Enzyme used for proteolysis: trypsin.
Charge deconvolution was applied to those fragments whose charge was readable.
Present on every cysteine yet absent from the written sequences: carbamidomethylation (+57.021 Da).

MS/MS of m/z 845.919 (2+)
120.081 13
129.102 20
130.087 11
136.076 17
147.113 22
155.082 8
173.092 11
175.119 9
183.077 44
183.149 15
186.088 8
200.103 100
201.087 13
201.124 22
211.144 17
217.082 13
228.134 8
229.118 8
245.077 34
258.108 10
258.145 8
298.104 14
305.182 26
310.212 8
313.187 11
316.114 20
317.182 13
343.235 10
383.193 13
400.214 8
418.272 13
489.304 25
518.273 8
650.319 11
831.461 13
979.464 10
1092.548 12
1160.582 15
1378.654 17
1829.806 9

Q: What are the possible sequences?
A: AQLSMDDVENVAIGTK [0.99]

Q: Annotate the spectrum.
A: y1 at 147.113; y3 at 305.182; y5 at 489.304; y8 at 831.461; y11 at 1160.582; y13 at 1378.654; b2 at 200.103; b3 at 313.187; y1-H2O at 129.102; y1-NH3 at 130.087; b2-NH3 at 183.077; b4-NH3 at 383.193; int(LS) at 201.124; int(VE) at 229.118

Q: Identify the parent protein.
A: SFRICE_021658 (SFRICE_021658, A0A2H1WQI1, Spodoptera frugiperda), residues 518 to 533; the same sequence is also encoded elsewhere (other genes: 1).

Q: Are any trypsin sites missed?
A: No, none.

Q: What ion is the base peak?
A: The ion at m/z 200.103 is b2, corresponding to the first 2 residues (AQ), charge 1+.